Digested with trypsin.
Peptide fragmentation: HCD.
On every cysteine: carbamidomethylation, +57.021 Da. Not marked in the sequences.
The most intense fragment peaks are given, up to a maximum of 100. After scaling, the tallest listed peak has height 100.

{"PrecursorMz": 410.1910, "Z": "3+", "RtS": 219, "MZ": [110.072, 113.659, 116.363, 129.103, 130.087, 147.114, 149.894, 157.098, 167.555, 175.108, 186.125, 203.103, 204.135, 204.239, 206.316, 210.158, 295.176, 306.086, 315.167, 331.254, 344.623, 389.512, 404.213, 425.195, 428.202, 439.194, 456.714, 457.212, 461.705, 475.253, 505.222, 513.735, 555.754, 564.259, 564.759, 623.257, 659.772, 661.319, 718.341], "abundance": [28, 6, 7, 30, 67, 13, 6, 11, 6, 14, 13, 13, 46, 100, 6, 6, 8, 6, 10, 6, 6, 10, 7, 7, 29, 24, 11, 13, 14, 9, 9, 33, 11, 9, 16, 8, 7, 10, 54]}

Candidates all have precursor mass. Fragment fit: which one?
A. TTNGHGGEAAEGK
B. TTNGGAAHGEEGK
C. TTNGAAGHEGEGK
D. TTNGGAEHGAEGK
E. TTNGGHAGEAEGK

Selected: A, TTNGHGGEAAEGK. Matched b and y ion counts: 11 for A, 7 for B, 7 for C, 8 for D and 9 for E.

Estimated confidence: 99%
Assignments:
110.072	Imm-H
129.103	y1-H2O+
130.087	y1-NH3+
147.114	y1+
175.108	a2+
186.125	y2-H2O+
203.103	b2+
204.135	y2+
315.167	y3-H2O+
404.213	y4+
428.202	y9++
456.714	y10++
457.212	y10++ M+1
475.253	y5+
505.222	y11-NH3++
513.735	y11++
564.259	y12++
661.319	y7+
718.341	y8+